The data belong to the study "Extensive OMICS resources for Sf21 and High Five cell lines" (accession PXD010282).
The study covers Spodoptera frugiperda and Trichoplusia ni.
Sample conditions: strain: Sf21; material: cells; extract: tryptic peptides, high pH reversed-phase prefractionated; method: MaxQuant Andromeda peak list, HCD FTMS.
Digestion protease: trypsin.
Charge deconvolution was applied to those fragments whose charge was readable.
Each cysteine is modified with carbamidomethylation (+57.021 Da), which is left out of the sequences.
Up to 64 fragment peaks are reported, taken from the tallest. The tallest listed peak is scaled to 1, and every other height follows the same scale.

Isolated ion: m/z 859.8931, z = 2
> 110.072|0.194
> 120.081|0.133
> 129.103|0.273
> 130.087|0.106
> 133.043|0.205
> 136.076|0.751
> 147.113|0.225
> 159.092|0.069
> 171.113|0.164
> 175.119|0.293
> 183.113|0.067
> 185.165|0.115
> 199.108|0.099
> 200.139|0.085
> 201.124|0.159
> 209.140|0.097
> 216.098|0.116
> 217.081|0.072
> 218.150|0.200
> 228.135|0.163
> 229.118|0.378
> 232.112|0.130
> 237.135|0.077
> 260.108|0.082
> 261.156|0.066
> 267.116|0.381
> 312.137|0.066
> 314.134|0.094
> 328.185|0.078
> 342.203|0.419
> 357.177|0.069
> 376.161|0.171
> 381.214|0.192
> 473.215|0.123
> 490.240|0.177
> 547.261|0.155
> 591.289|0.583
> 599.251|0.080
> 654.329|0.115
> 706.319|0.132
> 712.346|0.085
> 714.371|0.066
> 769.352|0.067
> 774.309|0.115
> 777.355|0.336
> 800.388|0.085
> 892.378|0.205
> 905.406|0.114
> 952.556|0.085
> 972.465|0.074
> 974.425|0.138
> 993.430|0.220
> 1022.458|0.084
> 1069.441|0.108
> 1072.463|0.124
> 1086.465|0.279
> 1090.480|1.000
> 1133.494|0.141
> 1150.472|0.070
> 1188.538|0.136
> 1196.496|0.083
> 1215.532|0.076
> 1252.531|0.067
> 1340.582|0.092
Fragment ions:
mz,ion
147.113,y1 +K
218.150,y2 +A
381.214,y3 +Y
654.329,y5 +CL
769.352,y6 +D
229.118,b2 +LD
342.203,b3 +I
129.103,y1-H2O
130.087,y1-NH3
200.139,y2-H2O
1086.465,y9-CH4SO
201.124,a2
328.185,int DIV
133.043,Imm-C(cam)
136.076,Imm-Y
Possible identities:
1) LDIVQSM(ox)M(ox)DCLYAK 0.99
Chemical formula: C72H119N17O25S3 | Intensity explained: 32% | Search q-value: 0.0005